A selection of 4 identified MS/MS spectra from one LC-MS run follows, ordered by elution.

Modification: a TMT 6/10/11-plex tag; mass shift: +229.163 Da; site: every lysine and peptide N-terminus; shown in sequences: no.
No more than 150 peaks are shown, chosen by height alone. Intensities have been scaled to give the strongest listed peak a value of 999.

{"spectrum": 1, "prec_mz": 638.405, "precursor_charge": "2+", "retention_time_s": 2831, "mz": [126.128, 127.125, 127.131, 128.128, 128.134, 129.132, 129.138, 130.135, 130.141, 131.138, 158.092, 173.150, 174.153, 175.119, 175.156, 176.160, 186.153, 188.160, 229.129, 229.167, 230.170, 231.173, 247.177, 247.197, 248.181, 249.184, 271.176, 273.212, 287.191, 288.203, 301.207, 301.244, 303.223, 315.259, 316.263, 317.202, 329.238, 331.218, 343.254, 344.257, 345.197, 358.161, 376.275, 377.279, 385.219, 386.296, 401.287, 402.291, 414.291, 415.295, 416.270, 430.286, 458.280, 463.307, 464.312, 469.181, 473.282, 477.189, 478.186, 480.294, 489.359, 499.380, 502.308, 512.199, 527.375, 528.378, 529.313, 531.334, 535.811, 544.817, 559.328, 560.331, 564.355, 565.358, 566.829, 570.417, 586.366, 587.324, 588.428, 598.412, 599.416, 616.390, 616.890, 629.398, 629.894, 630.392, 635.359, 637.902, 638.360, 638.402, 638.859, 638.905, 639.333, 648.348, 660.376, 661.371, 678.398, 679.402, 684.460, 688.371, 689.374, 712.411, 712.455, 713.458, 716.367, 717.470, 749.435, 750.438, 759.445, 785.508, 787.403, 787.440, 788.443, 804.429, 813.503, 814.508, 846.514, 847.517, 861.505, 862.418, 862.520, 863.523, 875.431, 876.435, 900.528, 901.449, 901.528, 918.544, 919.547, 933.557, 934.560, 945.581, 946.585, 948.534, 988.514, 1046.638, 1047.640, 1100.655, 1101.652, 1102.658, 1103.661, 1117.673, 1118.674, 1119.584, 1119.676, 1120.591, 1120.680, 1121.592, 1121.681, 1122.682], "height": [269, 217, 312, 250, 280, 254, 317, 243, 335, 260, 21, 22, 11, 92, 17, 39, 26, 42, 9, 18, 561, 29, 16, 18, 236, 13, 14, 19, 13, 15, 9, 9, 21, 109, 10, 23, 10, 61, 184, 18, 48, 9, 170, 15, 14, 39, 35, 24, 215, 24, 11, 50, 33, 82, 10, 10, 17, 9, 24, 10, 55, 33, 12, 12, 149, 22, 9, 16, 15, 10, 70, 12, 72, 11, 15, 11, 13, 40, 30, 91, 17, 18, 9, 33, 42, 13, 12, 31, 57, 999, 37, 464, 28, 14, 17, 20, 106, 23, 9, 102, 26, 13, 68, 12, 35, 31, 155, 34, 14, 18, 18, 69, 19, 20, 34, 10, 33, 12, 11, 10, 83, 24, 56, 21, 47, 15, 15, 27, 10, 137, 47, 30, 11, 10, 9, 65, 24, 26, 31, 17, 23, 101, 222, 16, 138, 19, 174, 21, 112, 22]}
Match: LALANTSK
Estimated confidence: 0.99
Alternative assignments: none
Precursor neutral mass: 1274.795 Da
Assigned peaks: 638.402 (prec^2), 230.170 (cleaved tag), 638.905 (prec^2 M+1), 130.141 (tag reporter), 129.138 (tag reporter), 127.131 (tag reporter), 128.134 (tag reporter), 126.128 (tag reporter), 131.138 (tag reporter), 129.132 (tag reporter), 128.128 (tag reporter), 130.135 (tag reporter), 127.125 (tag reporter), 414.291 (b2), 343.254 (b1), 376.275 (y1), 749.435 (y5), 527.375 (b3), 933.557 (y7), 315.259 (a1), 678.398 (y4), 598.412 (b4), 862.520 (y6), 463.307 (y2), 564.355 (y3), 712.455 (b5), 934.560 (y7 M+1), 900.528 (b7), 629.894 (prec-NH3^2), 386.296 (a2), 750.438 (y5 M+1), 813.503 (b6), 629.398 (prec-H2O^2), 458.280 (y7-H2O^2), 499.380 (a3), 231.173 (cleaved tag M+1), 863.523 (y6 M+1), 415.295 (b2 M+1), 679.402 (y4 M+1), 528.378 (b3 M+1), 661.371 (y4-NH3), 344.257 (b1 M+1), 785.508 (a6), 599.416 (b4 M+1), 377.279 (y1 M+1), 901.528 (b7 M+1), 630.392 (prec-NH3^2 M+1), 713.458 (b5 M+1), 565.358 (y3 M+1), 570.417 (a4), 814.508 (b6 M+1), 464.312 (y2 M+1), 316.263 (a1 M+1), 684.460 (a5)
Probable co-eluting peptide: TVEEVIK [z=2] - 430.286 (b2), 489.359 (y2), 559.328 (b3), 588.428 (y3), 688.371 (b4), 717.470 (y4), 787.440 (b5), 846.514 (y5), 945.581 (y6)

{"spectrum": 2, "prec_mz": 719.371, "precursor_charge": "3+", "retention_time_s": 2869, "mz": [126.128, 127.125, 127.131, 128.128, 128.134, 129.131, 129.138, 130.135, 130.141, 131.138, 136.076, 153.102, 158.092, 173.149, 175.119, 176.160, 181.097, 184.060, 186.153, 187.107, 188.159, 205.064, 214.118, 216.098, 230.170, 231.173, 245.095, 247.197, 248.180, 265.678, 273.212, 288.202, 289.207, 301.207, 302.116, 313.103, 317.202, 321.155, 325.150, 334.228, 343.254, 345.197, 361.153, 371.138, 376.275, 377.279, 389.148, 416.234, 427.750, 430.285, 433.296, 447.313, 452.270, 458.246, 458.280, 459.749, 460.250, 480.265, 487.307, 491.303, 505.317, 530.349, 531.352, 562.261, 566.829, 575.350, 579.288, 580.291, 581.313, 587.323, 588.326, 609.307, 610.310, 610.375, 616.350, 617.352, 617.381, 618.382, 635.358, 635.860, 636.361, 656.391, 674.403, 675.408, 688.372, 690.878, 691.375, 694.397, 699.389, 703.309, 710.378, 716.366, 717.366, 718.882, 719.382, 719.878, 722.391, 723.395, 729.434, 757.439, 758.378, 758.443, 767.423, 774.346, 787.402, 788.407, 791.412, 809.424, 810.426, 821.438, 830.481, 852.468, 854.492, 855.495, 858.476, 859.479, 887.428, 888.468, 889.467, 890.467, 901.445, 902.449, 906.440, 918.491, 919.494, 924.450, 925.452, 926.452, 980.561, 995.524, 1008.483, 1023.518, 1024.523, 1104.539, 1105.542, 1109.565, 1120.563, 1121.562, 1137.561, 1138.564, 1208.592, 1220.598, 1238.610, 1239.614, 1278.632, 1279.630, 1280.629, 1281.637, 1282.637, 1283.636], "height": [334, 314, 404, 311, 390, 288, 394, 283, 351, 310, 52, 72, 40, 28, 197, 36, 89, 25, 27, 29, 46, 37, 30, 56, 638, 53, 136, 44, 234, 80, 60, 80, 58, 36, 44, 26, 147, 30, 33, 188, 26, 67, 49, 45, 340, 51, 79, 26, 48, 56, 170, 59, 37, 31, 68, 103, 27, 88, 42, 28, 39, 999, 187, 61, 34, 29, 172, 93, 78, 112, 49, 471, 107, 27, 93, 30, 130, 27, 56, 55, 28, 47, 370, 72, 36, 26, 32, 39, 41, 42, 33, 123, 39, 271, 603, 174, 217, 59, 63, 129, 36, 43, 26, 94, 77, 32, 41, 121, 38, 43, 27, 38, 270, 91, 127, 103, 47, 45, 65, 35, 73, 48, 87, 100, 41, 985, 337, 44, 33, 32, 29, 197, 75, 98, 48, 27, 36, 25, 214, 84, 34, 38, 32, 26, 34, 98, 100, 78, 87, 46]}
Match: SYELSDVNTPM[+15.9949]GSPGK
Estimated confidence: 0.99
Alternative assignments: none
From protein: TEP1-F (Tep3, Q9VLY7)
Precursor neutral mass: 2155.091 Da
Assigned peaks: 530.349 (y3), 924.450 (b6), 230.170 (cleaved tag), 609.307 (b3), 127.131 (tag reporter), 129.138 (tag reporter), 128.134 (tag reporter), 674.403 (y5), 130.141 (tag reporter), 376.275 (y1), 925.452 (b6 M+1), 126.128 (tag reporter), 127.125 (tag reporter), 128.128 (tag reporter), 131.138 (tag reporter), 129.131 (tag reporter), 130.135 (tag reporter), 854.492 (y7-CH4SO), 722.391 (b4), 1137.561 (b8), 1023.518 (b7), 531.352 (y3 M+1), 433.296 (y2), 317.202 (b1), 245.095 (internal PM[+15.9949]), 617.381 (y4), 757.439 (y6-CH4SO), 809.424 (b5), 610.310 (b3 M+1), 459.749 (y7^2), 918.491 (y7), 855.495 (y7-CH4SO M+1), 480.265 (b2), 906.440 (b6-H2O), 1138.564 (b8 M+1), 265.678 (y3^2), 389.148 (internal PM[+15.9949]GS), 581.313 (a3), 1024.523 (b7 M+1), 675.408 (y5 M+1), 723.395 (b4 M+1), 216.098 (internal NT), 231.173 (cleaved tag M+1), 136.076 (immonium Y), 377.279 (y1 M+1), 427.750 (y7-CH4SO^2), 656.391 (y5-H2O), 926.452 (b6 M+2), 302.116 (internal PM[+15.9949]G), 758.443 (y6-CH4SO M+1), 821.438 (y6), 919.494 (y7 M+1), 791.412 (b5-H2O), 694.397 (a4), 810.426 (b5 M+1), 1220.598 (b9-H2O), 205.064 (internal M[+15.9949]G), 452.270 (a2), 1238.610 (b9), 995.524 (a7), 214.118 (internal VN), 1109.565 (a8), 618.382 (y4 M+1), 460.250 (y7^2 M+1), 1239.614 (b9 M+1)

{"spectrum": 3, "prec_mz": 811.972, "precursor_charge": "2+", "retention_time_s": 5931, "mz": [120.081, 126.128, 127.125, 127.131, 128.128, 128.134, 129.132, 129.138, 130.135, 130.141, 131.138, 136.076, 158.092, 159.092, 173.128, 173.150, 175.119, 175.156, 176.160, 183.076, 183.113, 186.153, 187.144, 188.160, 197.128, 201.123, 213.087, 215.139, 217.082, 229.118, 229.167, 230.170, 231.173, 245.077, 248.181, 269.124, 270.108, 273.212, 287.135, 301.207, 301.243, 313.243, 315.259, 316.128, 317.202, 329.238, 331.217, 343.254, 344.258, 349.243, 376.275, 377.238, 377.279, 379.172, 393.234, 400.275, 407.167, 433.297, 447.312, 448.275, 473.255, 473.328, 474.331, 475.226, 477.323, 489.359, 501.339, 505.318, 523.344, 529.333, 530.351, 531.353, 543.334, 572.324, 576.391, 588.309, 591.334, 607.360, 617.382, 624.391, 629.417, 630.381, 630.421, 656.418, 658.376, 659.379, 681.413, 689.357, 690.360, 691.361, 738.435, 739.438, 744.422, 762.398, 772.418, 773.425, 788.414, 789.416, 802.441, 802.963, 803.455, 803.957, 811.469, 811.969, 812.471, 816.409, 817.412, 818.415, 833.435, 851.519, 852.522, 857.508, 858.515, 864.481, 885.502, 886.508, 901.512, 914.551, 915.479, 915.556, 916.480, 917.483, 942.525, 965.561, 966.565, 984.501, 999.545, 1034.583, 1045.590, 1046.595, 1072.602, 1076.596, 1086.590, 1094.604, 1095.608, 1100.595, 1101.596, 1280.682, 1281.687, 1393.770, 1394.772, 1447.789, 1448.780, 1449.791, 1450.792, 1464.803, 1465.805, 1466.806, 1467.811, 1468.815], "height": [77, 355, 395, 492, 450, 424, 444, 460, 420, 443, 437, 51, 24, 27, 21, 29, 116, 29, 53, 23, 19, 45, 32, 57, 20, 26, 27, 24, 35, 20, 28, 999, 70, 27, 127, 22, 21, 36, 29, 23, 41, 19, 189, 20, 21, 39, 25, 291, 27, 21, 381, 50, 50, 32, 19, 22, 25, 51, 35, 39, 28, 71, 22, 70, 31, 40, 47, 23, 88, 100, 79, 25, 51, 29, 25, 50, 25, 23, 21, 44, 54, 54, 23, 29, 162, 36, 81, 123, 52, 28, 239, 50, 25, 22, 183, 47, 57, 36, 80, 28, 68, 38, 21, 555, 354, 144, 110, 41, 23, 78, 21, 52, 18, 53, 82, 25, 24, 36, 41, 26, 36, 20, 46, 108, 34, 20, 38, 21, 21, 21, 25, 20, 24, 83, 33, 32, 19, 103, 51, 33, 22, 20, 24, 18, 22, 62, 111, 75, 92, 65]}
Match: LWENLGGTFK
Estimated confidence: 0.99
Alternative assignments: none
From protein: Mediator of RNA polymerase II transcription subunit 17 (MED17, Q9VEC1)
Precursor neutral mass: 1621.929 Da
Assigned peaks: 230.170 (cleaved tag), 811.969 (prec^2), 127.131 (tag reporter), 129.138 (tag reporter), 128.128 (tag reporter), 129.132 (tag reporter), 130.141 (tag reporter), 131.138 (tag reporter), 128.134 (tag reporter), 130.135 (tag reporter), 127.125 (tag reporter), 376.275 (y1), 126.128 (tag reporter), 812.471 (prec^2 M+1), 343.254 (b1), 738.435 (y5), 315.259 (a1), 772.418 (b4), 658.376 (b3), 965.561 (y7), 1280.682 (y9), 529.333 (b2), 523.344 (y2), 1094.604 (y8), 885.502 (b5), 681.413 (y4), 851.519 (y6), 120.081 (immonium F), 231.173 (cleaved tag M+1), 803.455 (prec-NH3^2), 630.381 (a3), 857.508 (a5), 1281.687 (y9 M+1), 377.279 (y1 M+1), 739.438 (y5 M+1), 773.425 (b4 M+1), 501.339 (a2), 942.525 (b6), 624.391 (y3), 803.957 (prec-NH3^2 M+1), 999.545 (b7), 659.379 (b3 M+1), 966.565 (y7 M+1), 1095.608 (y8 M+1), 1100.595 (b8), 802.963 (prec-H2O^2), 159.092 (immonium W), 344.258 (b1 M+1), 744.422 (a4), 1072.602 (a8), 886.508 (b5 M+1), 607.360 (y3-NH3), 852.522 (y6 M+1), 1076.596 (y8-H2O), 1101.596 (b8 M+1), 858.515 (a5 M+1)

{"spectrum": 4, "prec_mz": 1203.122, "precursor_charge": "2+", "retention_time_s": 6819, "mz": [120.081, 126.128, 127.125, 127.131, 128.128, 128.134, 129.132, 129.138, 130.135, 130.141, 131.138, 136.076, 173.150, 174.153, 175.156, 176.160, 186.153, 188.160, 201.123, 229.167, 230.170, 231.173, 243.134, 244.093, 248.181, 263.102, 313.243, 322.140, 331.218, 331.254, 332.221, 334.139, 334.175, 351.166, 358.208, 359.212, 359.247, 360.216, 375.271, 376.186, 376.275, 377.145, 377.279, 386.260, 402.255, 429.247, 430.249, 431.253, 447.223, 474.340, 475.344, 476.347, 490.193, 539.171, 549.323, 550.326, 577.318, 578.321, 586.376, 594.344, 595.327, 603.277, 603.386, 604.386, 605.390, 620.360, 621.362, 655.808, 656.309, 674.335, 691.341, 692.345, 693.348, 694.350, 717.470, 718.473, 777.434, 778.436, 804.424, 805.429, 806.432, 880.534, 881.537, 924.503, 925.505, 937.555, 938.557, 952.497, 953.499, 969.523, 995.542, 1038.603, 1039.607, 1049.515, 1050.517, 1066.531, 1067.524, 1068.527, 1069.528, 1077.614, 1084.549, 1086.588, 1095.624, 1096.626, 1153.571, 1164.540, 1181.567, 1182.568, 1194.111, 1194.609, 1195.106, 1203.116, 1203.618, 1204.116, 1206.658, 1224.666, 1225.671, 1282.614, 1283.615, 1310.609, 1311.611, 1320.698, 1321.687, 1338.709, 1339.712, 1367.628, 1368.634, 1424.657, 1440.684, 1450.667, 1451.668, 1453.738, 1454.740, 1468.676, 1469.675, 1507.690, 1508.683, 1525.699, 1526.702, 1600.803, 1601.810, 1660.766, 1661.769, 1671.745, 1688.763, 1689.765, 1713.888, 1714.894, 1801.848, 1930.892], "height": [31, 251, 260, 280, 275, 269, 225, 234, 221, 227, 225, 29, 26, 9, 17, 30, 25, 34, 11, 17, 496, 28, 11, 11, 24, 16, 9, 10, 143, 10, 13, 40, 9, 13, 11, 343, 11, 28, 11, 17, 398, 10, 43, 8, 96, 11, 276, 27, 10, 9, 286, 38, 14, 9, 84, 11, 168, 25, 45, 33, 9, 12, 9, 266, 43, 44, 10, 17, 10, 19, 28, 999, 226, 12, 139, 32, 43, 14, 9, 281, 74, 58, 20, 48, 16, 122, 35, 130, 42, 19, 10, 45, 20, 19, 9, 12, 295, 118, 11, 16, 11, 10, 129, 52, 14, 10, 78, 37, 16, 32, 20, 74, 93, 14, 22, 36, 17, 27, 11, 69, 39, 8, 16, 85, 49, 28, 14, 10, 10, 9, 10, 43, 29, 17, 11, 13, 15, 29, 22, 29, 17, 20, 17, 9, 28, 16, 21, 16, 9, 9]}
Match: EAFDLFDNEGTGYIEVK
Estimated confidence: 0.99
Alternative assignments: none
Precursor neutral mass: 2404.229 Da
Assigned peaks: 692.345 (b4), 230.170 (cleaved tag), 376.275 (y1), 359.212 (b1), 1067.524 (b7), 475.344 (y2), 805.429 (b5), 127.131 (tag reporter), 430.249 (b2), 128.128 (tag reporter), 128.134 (tag reporter), 604.386 (y3), 127.125 (tag reporter), 126.128 (tag reporter), 129.138 (tag reporter), 130.141 (tag reporter), 693.348 (b4 M+1), 129.132 (tag reporter), 131.138 (tag reporter), 130.135 (tag reporter), 577.318 (b3), 331.218 (a1), 717.470 (y4), 952.497 (b6), 1095.624 (y8), 937.555 (y6), 1068.527 (b7 M+1), 402.255 (a2), 1203.618 (prec^2 M+1), 1338.709 (y10), 549.323 (a3), 1181.567 (b8), 1203.116 (prec^2), 806.432 (b5 M+1), 1310.609 (b9), 880.534 (y5), 1096.626 (y8 M+1), 1339.712 (y10 M+1), 924.503 (a6), 1038.603 (y7), 586.376 (y3-H2O), 605.390 (y3 M+1), 1453.738 (y11), 777.434 (a5), 377.279 (y1 M+1), 953.499 (b6 M+1), 334.139 (internal AFD), 1311.611 (b9 M+1), 476.347 (y2 M+1), 1182.568 (b8 M+1), 1224.666 (y9), 938.557 (y6 M+1), 718.473 (y4 M+1), 1194.609 (prec-NH3^2), 120.081 (immonium F), 1525.699 (b12), 1600.803 (y12), 1454.740 (y11 M+1), 136.076 (immonium Y), 1367.628 (b10), 360.216 (b1 M+1), 1688.763 (b13), 231.173 (cleaved tag M+1), 431.253 (b2 M+1), 1282.614 (a9), 578.321 (b3 M+1), 1526.702 (b12 M+1), 1206.658 (y9-H2O), 1713.888 (y13), 1195.106 (prec-NH3^2 M+1), 881.537 (y5 M+1), 1660.766 (a13), 1039.607 (y7 M+1), 674.335 (b4-H2O), 1049.515 (b7-H2O), 1601.810 (y12 M+1), 1468.676 (b11), 376.186 (internal FDL), 1661.769 (a13 M+1), 1225.671 (y9 M+1), 1689.765 (b13 M+1), 1714.894 (y13 M+1), 263.102 (internal FD), 1194.111 (prec-H2O^2), 925.505 (a6 M+1), 1077.614 (y8-H2O), 1321.687 (y10-NH3), 1508.683 (b12-NH3), 1368.634 (b10 M+1), 1153.571 (a8), 778.436 (a5 M+1), 1204.116 (prec^2 M+2), 1507.690 (b12-H2O), 332.221 (a1 M+1), 694.350 (b4 M+2), 243.134 (internal IE), 550.326 (a3 M+1), 1469.675 (b11 M+1), 359.247 (y1-NH3), 1069.528 (b7 M+2), 244.093 (internal NE), 1283.615 (a9 M+1), 1164.540 (b8-NH3), 377.145 (internal FDN), 1440.684 (a11), 447.223 (internal AFDL), 1451.668 (b11-H2O M+1), 322.140 (internal TGY), 1050.517 (b7-H2O M+1), 1450.667 (b11-H2O), 1671.745 (b13-NH3), 1801.848 (b14), 1930.892 (b15), 334.175 (internal GYI), 1320.698 (y10-H2O)

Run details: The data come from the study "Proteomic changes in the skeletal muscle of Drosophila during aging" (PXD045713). The sample comes from Drosophila melanogaster. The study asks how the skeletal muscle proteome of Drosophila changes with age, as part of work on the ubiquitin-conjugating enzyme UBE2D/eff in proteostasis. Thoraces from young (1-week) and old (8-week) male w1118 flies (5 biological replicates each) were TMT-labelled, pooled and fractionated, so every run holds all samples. Recorded for this sample: run type: fraction series; strain: w1118; material: thorax (skeletal muscle), male; mixed conditions: age 1 week and 8 weeks; fraction: 11. Proteins were subjected to digestion with trypsin. The spectra come from Orbitrap Fusion, and fragmentation was by HCD.